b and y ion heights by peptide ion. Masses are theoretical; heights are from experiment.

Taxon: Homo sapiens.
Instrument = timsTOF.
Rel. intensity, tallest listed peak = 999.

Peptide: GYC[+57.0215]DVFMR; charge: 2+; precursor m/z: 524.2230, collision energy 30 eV
221.092 38 b(2)
306.159 156 y(2)
381.123 104 b(3)
453.228 446 y(3)
496.150 59 b(4)
552.296 539 y(4)
595.218 41 b(5)
667.323 532 y(5)
742.286 34 b(6)
827.354 999 y(6)
990.417 46 y(7)

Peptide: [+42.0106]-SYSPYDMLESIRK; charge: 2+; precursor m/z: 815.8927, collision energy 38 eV
293.113 423 b(2)
303.214 481 y(2)
380.145 684 b(3)
503.330 279 y(4)
632.373 373 y(5)
745.457 301 y(6)
755.288 432 b(6)
876.497 356 y(7)
886.329 171 b(7)
991.524 162 y(8)
999.413 144 b(8)
1154.587 274 y(9)
1251.640 999 y(10)
1338.672 175 y(11)
1501.736 391 y(12)

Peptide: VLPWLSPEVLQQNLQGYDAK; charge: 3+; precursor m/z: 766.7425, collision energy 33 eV
333.177 544 y(3)
496.240 357 y(4)
496.292 414 b(4)
553.262 812 y(5)
582.786 999 y(10)++
609.376 820 b(5)
681.320 439 y(6)
688.862 715 y(12)++
696.408 268 b(6)
794.404 950 y(7)
801.910 901 y(14)++
845.426 601 y(15)++
908.447 560 y(8)
922.503 374 b(8)
1036.506 528 y(9)
1043.534 942 y(18)++
1164.564 520 y(10)

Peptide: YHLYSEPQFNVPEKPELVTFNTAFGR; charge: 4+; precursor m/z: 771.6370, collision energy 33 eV
232.140 565 y(2)
276.150 410 y(5)++
301.130 256 b(2)
333.172 458 y(6)++
379.209 428 y(3)
406.706 820 y(7)++
414.214 660 b(3)
445.706 494 b(7)++
450.246 553 y(4)
457.230 500 y(8)++
509.735 500 b(8)++
551.294 321 y(5)
583.269 428 b(9)++
640.291 518 b(10)++
664.309 820 b(5)
665.337 928 y(6)
676.354 642 y(12)++
689.825 606 b(11)++
738.351 999 b(12)++
793.352 404 b(6)
812.405 250 y(7)
853.449 743 y(15)++
866.920 898 b(14)++
890.404 309 b(7)
902.983 547 y(16)++
913.453 791 y(8)
960.005 434 y(17)++
979.968 274 b(16)++
1012.521 226 y(9)
1018.463 696 b(8)
1033.539 476 y(18)++
1036.510 458 b(17)++
1086.044 244 b(18)++
1146.095 535 y(20)++
1165.531 184 b(9)
1210.616 523 y(21)++
1279.574 202 b(10)
1351.700 202 y(12)
1378.643 375 b(11)

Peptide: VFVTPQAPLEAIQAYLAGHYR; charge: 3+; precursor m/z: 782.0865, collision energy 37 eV
247.144 193 b(2)
338.182 206 y(2)
346.213 486 b(3)
358.696 152 y(6)++
440.227 152 y(7)++
447.260 341 b(4)
475.241 137 y(3)
475.746 179 y(8)++
532.263 216 y(4)
539.775 187 y(9)++
544.313 191 b(5)
603.300 330 y(5)
631.836 160 y(11)++
672.372 145 b(6)
696.357 125 y(12)++
716.384 249 y(6)
743.409 206 b(7)
801.425 324 y(14)++
836.944 239 y(15)++
879.447 79 y(7)
900.973 120 y(16)++
949.500 999 y(17)++
950.484 125 y(8)
953.545 112 b(9)
1000.023 768 y(18)++
1049.558 191 y(19)++
1078.543 222 y(9)
1082.588 60 b(10)
1123.092 129 y(20)++
1153.625 64 b(11)
1191.627 77 y(10)
1262.664 201 y(11)
1504.791 120 y(13)
1601.844 249 y(14)
1672.881 102 y(15)